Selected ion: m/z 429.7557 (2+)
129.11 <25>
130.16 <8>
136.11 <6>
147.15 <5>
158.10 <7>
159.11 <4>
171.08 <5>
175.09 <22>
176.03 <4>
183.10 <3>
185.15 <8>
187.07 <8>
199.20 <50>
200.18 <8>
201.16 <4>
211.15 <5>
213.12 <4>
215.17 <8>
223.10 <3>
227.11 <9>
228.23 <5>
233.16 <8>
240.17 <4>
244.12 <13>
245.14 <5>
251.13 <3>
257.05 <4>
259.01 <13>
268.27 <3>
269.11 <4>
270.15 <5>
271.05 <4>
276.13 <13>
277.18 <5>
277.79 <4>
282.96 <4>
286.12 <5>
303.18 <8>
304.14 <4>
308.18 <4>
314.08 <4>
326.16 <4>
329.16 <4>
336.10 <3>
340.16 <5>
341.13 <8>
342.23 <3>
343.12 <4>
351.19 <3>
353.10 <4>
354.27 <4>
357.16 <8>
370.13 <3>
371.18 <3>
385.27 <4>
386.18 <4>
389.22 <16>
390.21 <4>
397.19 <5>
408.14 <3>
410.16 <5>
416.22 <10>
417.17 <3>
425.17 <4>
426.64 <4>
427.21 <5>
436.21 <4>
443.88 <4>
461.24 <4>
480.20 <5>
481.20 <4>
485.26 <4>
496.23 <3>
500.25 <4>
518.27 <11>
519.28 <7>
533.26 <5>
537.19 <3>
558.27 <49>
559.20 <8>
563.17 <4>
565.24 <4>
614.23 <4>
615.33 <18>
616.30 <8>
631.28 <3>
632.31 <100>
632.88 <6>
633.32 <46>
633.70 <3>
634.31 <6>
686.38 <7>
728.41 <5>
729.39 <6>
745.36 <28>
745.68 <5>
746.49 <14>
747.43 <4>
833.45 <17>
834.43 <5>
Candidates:
- LLNELTR - 60%
- LLNEITR - 35%
I/L variants: identical fragment masses.
Precursor neutral mass: 857.497 Da
Marked peaks for the leading candidate: 632.31 y5, 199.20 a2, 745.36 y6, 175.09 y1, 615.33 y5-17, 389.22 y3, 276.13 y2, 518.27 y4, 227.11 b2, 616.30 y5-17 iso1, 341.13 b3, 158.10 y1-17, 728.41 y6-17, 390.21 y3 iso1, 500.25 y4-18, 371.18 y3-18

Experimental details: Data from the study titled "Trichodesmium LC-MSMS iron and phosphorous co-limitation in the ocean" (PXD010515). The sample derives from Trichodesmium erythraeum IMS101. The protease used was trypsin. The mass spectrometer was Orbitrap Fusion. Fragment tolerance: 0.5 m/z.